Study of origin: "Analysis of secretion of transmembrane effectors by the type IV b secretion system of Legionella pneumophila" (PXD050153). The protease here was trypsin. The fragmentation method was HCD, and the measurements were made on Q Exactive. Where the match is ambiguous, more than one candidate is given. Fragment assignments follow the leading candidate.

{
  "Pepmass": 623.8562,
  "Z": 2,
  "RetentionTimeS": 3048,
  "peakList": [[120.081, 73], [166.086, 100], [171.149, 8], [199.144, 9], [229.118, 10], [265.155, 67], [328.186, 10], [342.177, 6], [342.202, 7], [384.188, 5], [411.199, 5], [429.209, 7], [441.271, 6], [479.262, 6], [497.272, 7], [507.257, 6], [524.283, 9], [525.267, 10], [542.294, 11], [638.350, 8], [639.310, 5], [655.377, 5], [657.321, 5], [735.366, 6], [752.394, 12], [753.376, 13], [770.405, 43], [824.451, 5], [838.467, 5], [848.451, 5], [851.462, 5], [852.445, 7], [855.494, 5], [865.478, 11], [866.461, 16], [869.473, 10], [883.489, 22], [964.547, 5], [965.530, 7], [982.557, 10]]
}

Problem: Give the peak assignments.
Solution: y1 (166.086); y2 (265.155); b4 (342.177); b5 (429.209); b6 (542.294); b7 (655.377); b8 (770.405); b9 (883.489); b10 (982.557); b5-H2O (411.199); b6-H2O (524.283); b6-NH3 (525.267); b7-NH3 (638.350); b8-H2O (752.394); b8-NH3 (753.376); b9-H2O (865.478); b9-NH3 (866.461); b10-H2O (964.547); b10-NH3 (965.530); a9 (855.494); int. VV-CO (171.149); int. VV (199.144); int. LD (229.118); int. DLV (328.186); int. LLD (342.202); int. LDLV (441.271); imm F (120.081)

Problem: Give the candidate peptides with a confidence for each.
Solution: LGGNSLLDLVVF (prob. 99%)

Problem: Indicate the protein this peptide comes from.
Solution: Succinate dehydrogenase flavoprotein subunit (sdhA, A0AAN5KTJ4), residues 399 to 410.

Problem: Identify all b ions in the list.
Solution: b4, b5, b6, b7, b8, b9 and b10.